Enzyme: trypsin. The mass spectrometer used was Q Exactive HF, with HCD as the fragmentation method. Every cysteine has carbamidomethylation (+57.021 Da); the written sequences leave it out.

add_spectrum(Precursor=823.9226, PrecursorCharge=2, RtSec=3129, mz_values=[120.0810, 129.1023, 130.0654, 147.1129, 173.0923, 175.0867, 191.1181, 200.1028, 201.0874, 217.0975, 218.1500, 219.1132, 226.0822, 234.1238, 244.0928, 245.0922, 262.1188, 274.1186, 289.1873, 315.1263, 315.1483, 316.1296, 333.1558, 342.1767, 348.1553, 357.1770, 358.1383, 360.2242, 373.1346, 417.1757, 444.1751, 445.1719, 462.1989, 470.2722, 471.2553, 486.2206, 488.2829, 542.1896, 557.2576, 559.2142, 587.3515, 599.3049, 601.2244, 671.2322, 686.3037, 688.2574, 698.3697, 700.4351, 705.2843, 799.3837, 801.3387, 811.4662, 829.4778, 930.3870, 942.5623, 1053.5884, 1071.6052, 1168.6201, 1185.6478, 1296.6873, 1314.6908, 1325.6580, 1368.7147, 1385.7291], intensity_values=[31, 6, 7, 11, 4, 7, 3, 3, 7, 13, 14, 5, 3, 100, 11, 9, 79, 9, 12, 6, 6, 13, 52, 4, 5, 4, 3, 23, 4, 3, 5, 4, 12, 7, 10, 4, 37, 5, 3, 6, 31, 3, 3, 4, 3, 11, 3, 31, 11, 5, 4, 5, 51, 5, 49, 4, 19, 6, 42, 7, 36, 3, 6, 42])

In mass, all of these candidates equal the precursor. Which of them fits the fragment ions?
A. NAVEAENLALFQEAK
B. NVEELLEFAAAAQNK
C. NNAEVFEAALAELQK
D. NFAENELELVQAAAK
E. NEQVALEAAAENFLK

It is D, NFAENELELVQAAAK.

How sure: 99%
Assignments: 234.1238 a2, 262.1188 b2, 333.1558 b3, 829.4778 y8, 942.5623 y9, 1185.6478 y11, 1385.7291 y13, 488.2829 y5, 1314.6908 y12, 587.3515 y6, 700.4351 y7, 120.0810 imm(F), 360.2242 y4, 1071.6052 y10, 218.1500 y2, 316.1296 b3-NH3, 289.1873 y3, 462.1989 b4, 688.2574 b6-NH3, 147.1129 y1, 244.0928 int EN, 705.2843 b6, 471.2553 y5-NH3, 245.0922 b2-NH3, 201.0874 int AE, 1296.6873 y12-H2O, 129.1023 y1-H2O, 559.2142 b5-NH3, 315.1483 b3-H2O, 1168.6201 y11-NH3, 811.4662 y8-H2O, 930.3870 b8-NH3, 219.1132 int FA, 444.1751 int AENE, 348.1553 int FAE, 342.1767 int QAAA, 486.2206 int ENEL, 1053.5884 y10-H2O, 801.3387 b7-NH3, 357.1770 int NEL, 445.1719 b4-NH3, 373.1346 int ENE, 173.0923 int AE-CO, 226.0822 int EN-H2O, 200.1028 int QA, 191.1181 int FA-CO